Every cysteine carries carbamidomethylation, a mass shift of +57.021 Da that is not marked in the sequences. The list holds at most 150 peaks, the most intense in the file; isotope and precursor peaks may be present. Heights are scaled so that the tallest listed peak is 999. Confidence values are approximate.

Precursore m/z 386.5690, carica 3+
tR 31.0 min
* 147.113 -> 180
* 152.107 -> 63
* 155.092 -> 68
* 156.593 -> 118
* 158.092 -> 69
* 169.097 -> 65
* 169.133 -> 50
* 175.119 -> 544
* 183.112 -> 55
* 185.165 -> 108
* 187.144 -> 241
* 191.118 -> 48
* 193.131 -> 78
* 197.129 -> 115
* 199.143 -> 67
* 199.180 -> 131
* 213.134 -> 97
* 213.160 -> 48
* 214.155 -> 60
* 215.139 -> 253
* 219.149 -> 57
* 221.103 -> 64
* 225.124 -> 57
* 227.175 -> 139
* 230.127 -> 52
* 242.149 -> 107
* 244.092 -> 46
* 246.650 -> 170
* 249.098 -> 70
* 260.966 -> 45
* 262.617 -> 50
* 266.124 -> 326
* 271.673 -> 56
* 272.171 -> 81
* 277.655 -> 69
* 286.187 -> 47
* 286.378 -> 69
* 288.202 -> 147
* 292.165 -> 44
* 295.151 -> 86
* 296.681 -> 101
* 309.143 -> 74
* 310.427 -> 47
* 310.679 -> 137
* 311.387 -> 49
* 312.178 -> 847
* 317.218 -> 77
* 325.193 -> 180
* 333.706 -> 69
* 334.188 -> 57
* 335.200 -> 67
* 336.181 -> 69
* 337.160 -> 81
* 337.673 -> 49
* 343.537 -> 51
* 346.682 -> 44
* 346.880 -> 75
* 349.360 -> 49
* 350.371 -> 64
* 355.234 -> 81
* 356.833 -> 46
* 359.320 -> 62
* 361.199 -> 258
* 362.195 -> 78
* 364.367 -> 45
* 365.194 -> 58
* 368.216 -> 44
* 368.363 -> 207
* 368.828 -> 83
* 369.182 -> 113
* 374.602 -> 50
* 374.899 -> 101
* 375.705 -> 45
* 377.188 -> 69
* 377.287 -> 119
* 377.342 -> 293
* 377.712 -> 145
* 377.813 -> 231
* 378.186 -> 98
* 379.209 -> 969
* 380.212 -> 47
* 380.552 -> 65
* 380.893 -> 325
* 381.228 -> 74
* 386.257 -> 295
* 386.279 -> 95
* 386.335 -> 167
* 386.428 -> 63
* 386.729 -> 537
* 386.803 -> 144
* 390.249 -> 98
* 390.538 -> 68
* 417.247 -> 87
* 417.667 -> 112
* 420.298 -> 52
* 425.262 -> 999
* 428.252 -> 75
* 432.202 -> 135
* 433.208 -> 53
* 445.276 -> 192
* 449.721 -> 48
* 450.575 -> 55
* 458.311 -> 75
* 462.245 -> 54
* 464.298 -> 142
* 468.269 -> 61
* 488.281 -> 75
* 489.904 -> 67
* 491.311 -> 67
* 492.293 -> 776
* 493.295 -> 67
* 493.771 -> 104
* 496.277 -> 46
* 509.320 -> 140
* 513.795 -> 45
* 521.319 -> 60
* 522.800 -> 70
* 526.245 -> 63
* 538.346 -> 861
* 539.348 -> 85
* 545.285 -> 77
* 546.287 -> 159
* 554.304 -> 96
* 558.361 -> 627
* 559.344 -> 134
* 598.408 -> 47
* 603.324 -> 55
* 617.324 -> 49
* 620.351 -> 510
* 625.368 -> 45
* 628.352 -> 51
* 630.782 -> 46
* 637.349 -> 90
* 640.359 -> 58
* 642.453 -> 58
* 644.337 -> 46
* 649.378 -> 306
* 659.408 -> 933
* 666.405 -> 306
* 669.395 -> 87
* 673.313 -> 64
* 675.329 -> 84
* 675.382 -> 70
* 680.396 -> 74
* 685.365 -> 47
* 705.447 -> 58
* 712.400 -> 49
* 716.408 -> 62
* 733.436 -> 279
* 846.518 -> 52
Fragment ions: 156.593: y2++; 158.092: y1-NH3; 175.119: y1; 199.180: int(LL-CO); 213.134: y3++; 214.155: int(QL-CO); 227.175: int(LL); 242.149: int(QL); 246.650: b4++; 249.098: b2-NH3; 266.124: b2; 295.151: y2-NH3; 310.679: b5++; 312.178: y2; 325.193: y5-NH3++; 333.706: y5++; 355.234: int(QLL); 361.199: b3-H2O; 379.209: b3; 380.212: b3 13C; 380.893: precursor-NH3+++; 381.228: precursor-NH3+++ 13C; 390.249: y6++; 425.262: y3; 464.298: a4; 492.293: b4; 493.295: b4 13C; 521.319: y4-NH3; 538.346: y4; 539.348: y4 13C; 603.324: b5-NH3; 620.351: b5; 649.378: y5-NH3; 666.405: y5; 716.408: b6-NH3; 733.436: b6; 846.518: b7
Best match: HQLLQLLHR
How sure: 0.99
PTMs: none
Monoisotopic mass: 1156.6829 Da
Precursor mass error: +1.9 ppm
Matched intensity: 46%
Bond coverage: 7 of 8
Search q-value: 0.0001
Source protein: GYF domain-containing protein (TGME49_298610, A0A125YK80)
Location: 1261-1269
Taxon: Toxoplasma gondii
Precursor neutral mass: 1156.685 Da
Order not fixed by the main ion series: H1-Q2

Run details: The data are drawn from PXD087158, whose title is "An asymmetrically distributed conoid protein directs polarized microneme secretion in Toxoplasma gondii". Material from Toxoplasma gondii ME49 was analysed. Conditions of this sample: extract: streptavidin enrichment of biotinylated proteins, in-gel tryptic digest. Digestion protease: trypsin.